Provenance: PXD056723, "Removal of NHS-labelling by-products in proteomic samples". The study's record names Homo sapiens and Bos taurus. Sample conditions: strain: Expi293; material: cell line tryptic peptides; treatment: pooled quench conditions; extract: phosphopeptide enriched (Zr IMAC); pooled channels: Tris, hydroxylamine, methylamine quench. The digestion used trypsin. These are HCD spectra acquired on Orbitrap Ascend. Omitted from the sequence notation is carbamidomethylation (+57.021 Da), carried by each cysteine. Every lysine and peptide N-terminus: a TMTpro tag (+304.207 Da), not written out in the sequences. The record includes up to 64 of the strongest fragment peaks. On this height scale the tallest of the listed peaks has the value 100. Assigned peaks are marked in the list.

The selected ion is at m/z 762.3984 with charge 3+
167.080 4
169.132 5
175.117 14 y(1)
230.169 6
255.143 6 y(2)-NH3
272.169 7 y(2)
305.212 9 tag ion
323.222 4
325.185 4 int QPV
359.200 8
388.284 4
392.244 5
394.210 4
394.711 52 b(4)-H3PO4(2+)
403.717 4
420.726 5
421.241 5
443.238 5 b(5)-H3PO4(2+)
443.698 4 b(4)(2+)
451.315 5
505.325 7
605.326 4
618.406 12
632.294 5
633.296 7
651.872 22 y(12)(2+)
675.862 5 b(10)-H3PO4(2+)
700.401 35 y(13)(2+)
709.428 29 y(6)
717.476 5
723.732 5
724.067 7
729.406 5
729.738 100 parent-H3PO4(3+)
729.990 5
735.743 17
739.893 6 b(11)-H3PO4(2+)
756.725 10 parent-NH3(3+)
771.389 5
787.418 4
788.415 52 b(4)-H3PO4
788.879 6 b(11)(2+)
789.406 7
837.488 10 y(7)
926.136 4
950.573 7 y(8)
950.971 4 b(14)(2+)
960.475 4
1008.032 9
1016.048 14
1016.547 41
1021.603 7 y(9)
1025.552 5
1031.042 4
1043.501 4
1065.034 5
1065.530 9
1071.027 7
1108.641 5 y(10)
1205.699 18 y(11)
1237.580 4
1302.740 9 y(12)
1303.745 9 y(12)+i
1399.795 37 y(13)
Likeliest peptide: ERES(+79.97)PPPSALQPVQLPR (prob. 0.99)
Theoretical neutral mass: 2284.1901 Da
Precursor mass error: -7.3 ppm
Intensity explained: 64%
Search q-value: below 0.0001
Protein: Myb-related transcription factor, partner of profilin (MYPOP, Q86VE0)
Position in protein: 199-215
Species: Homo sapiens
Measured neutral mass: 2284.173 Da
Residues the ladder does not order: E1-S4, P12-Q14